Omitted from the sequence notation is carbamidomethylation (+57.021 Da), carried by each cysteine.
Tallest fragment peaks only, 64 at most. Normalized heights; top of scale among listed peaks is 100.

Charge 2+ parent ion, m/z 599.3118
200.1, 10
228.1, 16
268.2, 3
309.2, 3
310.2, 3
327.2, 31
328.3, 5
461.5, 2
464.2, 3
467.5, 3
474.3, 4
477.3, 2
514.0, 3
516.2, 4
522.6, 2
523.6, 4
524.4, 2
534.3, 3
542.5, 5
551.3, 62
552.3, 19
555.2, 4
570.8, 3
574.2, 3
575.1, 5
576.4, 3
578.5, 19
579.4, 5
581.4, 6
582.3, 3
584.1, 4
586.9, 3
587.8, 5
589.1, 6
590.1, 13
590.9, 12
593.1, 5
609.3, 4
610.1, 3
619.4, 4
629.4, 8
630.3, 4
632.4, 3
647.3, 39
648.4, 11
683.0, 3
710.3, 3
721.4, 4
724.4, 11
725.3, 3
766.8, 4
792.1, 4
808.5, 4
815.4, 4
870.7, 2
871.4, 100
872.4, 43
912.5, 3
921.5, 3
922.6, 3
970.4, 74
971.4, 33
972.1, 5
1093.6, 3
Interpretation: NLVFDGEYLK
P(correct): 99%
Formula: C56H84N12O17; Calculated mass: 1196.6077 Da; Mass error: +1.1 ppm; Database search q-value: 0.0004
Annotated peaks:
200.1, 10 (a2)
228.1, 16 (b2)
268.2, 3 (?)
309.2, 3 (b3-H2O)
310.2, 3 (?)
327.2, 31 (b3)
328.3, 5 (?)
461.5, 2 (?)
464.2, 3 (?)
467.5, 3 (?)
474.3, 4 (b4)
477.3, 2 (?)
514.0, 3 (?)
516.2, 4 (?)
522.6, 2 (?)
523.6, 4 (?)
524.4, 2 (?)
534.3, 3 (y4-H2O)
542.5, 5 (?)
551.3, 62 (?)
552.3, 19 (y4)
555.2, 4 (?)
570.8, 3 (?)
574.2, 3 (?)
575.1, 5 (?)
576.4, 3 (?)
578.5, 19 (?)
579.4, 5 (?)
581.4, 6 (?)
582.3, 3 (?)
584.1, 4 (?)
586.9, 3 (?)
587.8, 5 (?)
589.1, 6 (?)
590.1, 13 (parent-H2O²⁺)
590.9, 12 (?)
593.1, 5 (?)
609.3, 4 (y5)
610.1, 3 (?)
619.4, 4 (?)
629.4, 8 (?)
630.3, 4 (?)
632.4, 3 (?)
647.3, 39 (?)
648.4, 11 (?)
683.0, 3 (?)
710.3, 3 (?)
721.4, 4 (?)
724.4, 11 (y6)
725.3, 3 (y6+i)
766.8, 4 (?)
792.1, 4 (?)
808.5, 4 (?)
815.4, 4 (?)
870.7, 2 (?)
871.4, 100 (y7)
872.4, 43 (y7+i)
912.5, 3 (?)
921.5, 3 (?)
922.6, 3 (?)
970.4, 74 (y8)
971.4, 33 (y8+i)
972.1, 5 (?)
1093.6, 3 (?)

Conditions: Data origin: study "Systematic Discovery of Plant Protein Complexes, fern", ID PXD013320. Species sampled: Ceratopteris richardii. Recorded for this sample: run type: fraction series; material: frond extract; extract: native extract, size exclusion chromatography. Protease: trypsin. Instrument = Orbitrap Fusion. Fragment tolerance: 0.5 m/z.